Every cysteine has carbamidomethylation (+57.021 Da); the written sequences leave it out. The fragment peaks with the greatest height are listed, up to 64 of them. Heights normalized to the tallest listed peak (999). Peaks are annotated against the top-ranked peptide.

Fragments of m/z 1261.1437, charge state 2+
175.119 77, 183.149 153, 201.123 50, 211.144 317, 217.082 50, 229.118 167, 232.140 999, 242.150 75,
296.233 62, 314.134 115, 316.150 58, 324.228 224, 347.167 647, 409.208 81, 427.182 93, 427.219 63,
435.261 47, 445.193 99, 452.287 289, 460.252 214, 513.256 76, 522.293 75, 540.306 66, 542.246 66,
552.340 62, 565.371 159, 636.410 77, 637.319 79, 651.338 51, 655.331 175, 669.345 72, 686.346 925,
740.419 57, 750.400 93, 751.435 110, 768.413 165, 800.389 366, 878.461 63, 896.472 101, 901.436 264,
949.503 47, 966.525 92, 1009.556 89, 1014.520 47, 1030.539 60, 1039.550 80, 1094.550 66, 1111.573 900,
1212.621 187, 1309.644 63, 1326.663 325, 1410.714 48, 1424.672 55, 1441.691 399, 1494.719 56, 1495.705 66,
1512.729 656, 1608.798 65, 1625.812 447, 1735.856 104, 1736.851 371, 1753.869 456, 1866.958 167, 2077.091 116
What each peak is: 175.119 y1+; 183.149 internal-PL-CO; 201.123 a2+; 211.144 internal-PL; 217.082 internal-ES; 229.118 b2+; 232.140 y2+; 242.150 internal-IQ; 314.134 internal-SEP; 316.150 b3+; 324.228 internal-PLI; 347.167 y3+; 427.182 b4-H2O+; 427.219 internal-SEPL; 445.193 b4+; 452.287 internal-PLIQ; 460.252 y4+; 542.246 b5+; 565.371 internal-PLIQL; 636.410 internal-PLIQLA; 637.319 b6-H2O+; 655.331 b6+; 686.346 y6+; 740.419 a7+; 750.400 b7-H2O+; 768.413 b7+; 800.389 y7+; 878.461 b8-H2O+; 896.472 b8+; 901.436 y8+; 1009.556 b9+; 1014.520 y9+; 1030.539 y19-NH3++; 1094.550 y10-NH3+; 1111.573 y10+; 1212.621 y11+; 1326.663 y12+; 1410.714 b13+; 1424.672 y13-NH3+; 1441.691 y13+; 1494.719 y14-H2O+; 1495.705 y14-NH3+; 1512.729 y14+; 1608.798 y15-NH3+; 1625.812 y15+; 1735.856 y16-H2O+; 1736.851 y16-NH3+; 1753.869 y16+; 1866.958 y17+; 2077.091 y19+
Putative peptide: VESEPLIQLADNTPLTNPEIN(+0.98)GR
How sure: 0.99
Mods: deamidation on N21
Theoretical neutral mass: 2520.2708 Da
Precursor error: +0.8 ppm
Explained intensity: 92%
Neutral mass: 2520.273 Da

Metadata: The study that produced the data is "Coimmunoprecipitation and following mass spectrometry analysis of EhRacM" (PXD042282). Organism(s): Entamoeba histolytica HM-1:IMSS. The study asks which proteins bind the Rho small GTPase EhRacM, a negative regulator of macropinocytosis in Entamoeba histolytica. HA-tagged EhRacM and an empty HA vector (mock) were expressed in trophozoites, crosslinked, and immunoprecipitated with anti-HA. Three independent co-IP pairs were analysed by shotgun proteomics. Experimental condition: strain: HM-1:IMSS; material: trophozoites; genotype: HA-EhRacM overexpression; treatment: DSP crosslinking; medium: BIS medium; extract: anti-HA co-immunoprecipitation eluate. Digestion was done with trypsin. Acquired on Orbitrap Fusion Lumos.